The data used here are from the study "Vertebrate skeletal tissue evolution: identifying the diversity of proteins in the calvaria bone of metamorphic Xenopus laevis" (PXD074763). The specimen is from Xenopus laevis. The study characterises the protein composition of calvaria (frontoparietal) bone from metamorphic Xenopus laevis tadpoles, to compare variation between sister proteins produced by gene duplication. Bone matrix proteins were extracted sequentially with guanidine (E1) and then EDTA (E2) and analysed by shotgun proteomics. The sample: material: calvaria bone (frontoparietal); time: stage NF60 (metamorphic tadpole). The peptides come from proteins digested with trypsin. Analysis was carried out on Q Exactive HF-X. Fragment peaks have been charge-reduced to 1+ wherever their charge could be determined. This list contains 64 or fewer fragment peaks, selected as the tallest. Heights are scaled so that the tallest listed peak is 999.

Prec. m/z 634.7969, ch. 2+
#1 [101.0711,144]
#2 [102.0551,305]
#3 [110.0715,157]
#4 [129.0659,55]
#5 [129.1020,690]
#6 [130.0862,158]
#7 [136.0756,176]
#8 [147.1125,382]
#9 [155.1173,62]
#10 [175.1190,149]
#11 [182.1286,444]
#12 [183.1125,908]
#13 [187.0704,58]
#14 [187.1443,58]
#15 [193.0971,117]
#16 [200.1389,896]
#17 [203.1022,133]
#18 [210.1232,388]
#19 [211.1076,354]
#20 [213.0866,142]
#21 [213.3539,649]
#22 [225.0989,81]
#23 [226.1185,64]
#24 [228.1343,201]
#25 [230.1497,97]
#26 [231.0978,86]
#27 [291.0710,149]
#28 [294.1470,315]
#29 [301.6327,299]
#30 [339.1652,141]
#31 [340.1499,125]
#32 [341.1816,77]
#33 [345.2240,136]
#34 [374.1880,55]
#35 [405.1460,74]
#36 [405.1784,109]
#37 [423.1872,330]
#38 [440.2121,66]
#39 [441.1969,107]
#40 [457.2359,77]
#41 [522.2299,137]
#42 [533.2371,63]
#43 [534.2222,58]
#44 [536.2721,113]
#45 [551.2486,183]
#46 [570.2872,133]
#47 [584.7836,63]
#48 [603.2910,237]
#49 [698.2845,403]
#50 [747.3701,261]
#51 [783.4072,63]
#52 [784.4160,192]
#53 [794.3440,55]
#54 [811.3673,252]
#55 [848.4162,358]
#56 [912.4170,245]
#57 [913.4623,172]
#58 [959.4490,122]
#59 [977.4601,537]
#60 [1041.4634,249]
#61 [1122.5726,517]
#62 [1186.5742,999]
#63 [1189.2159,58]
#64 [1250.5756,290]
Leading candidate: QVETLM[+15.9949]QEM[+15.9949]K
Match probability: 99%
PTMs: oxidation on M6 and oxidation on M9
Chemical formula: C51H89N13O20S2
Calculated monoisotopic mass: 1267.5788 Da
Error: +0.3 ppm
Cleavages seen: 8 of 9
Residues the ladder does not order: Q1-V2
Interpreted peaks:
a1: 101.0711
imm. E: 102.0551
y1-H2O: 129.1020
y1-NH3: 130.0862
y1: 147.1125
a2: 200.1389
b2-H2O: 210.1232
b2-NH3: 211.1076
b2: 228.1343
y2-CH4SO: 230.1497
y2: 294.1470
b3-H2O: 339.1652
b3-NH3: 340.1499
int. M[+15.9949]QE: 405.1460
y3-H2O: 405.1784
y3: 423.1872
b4-H2O: 440.2121
b4-NH3: 441.1969
y4-H2O: 533.2371
y4-NH3: 534.2222
y4: 551.2486
y5: 698.2845
y6-CH4SO: 747.3701
y6-NH3: 794.3440
y6: 811.3673
y7-CH4SO: 848.4162
y7: 912.4170
y8-CH4SO: 977.4601
y8: 1041.4634